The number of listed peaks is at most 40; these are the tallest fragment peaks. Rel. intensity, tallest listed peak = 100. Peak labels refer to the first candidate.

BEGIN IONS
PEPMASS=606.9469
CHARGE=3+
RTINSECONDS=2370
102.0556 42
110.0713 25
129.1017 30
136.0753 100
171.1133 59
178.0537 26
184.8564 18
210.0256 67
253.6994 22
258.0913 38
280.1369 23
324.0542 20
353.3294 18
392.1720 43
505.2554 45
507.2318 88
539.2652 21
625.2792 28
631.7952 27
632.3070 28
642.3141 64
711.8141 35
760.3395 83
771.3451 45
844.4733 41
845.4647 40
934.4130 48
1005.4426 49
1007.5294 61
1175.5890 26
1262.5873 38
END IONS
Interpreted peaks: 392.1720 y3 +C(+57.02)GR, 505.2554 y4 +I, 642.3141 y5 +H, 771.3451 y6 +E, 934.4130 y7 +Y, 1005.4426 y8 +A, 1262.5873 y11 +SGL, 631.7952 y11 2+, 711.8141 y12 2+ +C(+57.02), 760.3395 y13 2+ +P, 507.2318 y13 3+, 171.1133 b2 +IG, 625.2792 y5-NH3, 258.0913 internal PC(+57.02), 102.0556 E immonium, 110.0713 H immonium, 136.0753 Y immonium
Ranking:
* IGEPC(+57.02)SGLAYEHIC(+57.02)GR (confidence 0.99)
Elemental formula: C76H119N23O25S2; Intensity explained: 66%; Backbone bonds with an ion: 10 of 15; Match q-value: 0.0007

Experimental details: Digested with trypsin. The peptide ions were fragmented by HCD; the mass spectrometer was Q Exactive.